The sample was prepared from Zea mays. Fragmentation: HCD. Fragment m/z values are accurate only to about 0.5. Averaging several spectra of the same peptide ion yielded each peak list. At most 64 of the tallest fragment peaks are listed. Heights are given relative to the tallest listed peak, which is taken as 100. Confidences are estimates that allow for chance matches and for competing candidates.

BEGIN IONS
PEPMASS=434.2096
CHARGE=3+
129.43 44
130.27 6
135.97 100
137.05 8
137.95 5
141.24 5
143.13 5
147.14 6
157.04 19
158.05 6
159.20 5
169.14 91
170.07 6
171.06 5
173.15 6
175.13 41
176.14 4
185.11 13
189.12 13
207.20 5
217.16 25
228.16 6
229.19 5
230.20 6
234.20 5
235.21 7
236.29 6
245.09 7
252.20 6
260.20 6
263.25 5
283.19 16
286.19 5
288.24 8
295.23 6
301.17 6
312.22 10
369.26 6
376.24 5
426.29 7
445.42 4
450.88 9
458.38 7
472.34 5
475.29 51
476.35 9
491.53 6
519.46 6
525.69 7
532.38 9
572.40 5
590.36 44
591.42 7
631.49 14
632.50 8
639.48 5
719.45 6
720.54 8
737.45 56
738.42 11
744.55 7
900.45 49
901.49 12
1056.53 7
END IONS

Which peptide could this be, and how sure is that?
LMGVYFDYHR
Confidence: 99%
Other candidates: none close

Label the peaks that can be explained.
Y immonium 135.97
y5 737.45
y3 475.29
y6 900.45
y4 590.36
y1 175.13
a2 217.16
y2 2+ or y1-H2O 157.04
y6 13C 901.49
y5 13C 738.42
y2 312.22
y3 13C 476.35
y6 2+ 450.88
y8 1056.53
y4 13C 591.42
b2 245.09
y5 2+ 369.26

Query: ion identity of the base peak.
The peak at m/z 135.97 is assigned to Y immonium, which represents the immonium ion of tyrosine.